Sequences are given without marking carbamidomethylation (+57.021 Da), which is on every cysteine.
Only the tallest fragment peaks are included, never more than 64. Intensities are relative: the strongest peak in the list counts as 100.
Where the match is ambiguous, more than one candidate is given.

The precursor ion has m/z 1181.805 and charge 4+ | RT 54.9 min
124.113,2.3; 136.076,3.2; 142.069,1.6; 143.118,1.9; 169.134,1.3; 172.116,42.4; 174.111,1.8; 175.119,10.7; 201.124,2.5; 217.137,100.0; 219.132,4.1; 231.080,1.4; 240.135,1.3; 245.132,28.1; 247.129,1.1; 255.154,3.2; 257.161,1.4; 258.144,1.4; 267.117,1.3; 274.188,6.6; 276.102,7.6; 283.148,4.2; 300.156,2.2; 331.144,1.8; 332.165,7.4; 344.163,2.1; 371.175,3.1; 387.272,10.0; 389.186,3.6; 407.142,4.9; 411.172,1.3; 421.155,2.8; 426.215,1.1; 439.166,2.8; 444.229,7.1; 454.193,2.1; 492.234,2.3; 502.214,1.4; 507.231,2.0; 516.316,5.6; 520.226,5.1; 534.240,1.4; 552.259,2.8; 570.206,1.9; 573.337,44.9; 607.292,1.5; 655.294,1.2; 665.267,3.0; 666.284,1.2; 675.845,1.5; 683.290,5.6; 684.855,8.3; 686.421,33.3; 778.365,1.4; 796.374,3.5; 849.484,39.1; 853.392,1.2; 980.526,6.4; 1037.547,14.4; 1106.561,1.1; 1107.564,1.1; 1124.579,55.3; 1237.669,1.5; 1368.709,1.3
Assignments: y1 +R (175.119) | y2 +V (274.188) | y3 +I (387.272) | y4 +E (516.316) | y5 +G (573.337) | y6 +L (686.421) | y7 +Y (849.484) | y8 +M (980.526) | y9 +G (1037.547) | y10 +S (1124.579) | y2-NH3 (257.161) | y10-H2O (1106.561) | internal-SL (201.124) | internal-EK-H2O (240.135) | internal-EK (258.144) | internal-SGM (276.102) | internal-LGE (300.156) | internal-EKM-H2O (371.175) | internal-EKM (389.186) | internal-SGMY (439.166) | imm. Y (136.076) | y10-H2O iso1 (1107.564)
Shortlist: {"(+42.01)-GCIDDIWTRYDTEVDEGSLNPGKQRYEKMTSGMYLGEIVR": "strong, 85%", "another sequence or form": "very weak, 15%"}
Mods: acetylation on the N-terminus
Elemental formula: C203H315N55O69S3
Monoisotopic mass: 4723.1993 Da
Intensity explained: 48%
From protein: Hexokinase HKDC1 (HKDC1, Q2TB90)
Residues the ladder does not order: G1-T30

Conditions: The sample was sourced from Homo sapiens. Fragmentation: HCD.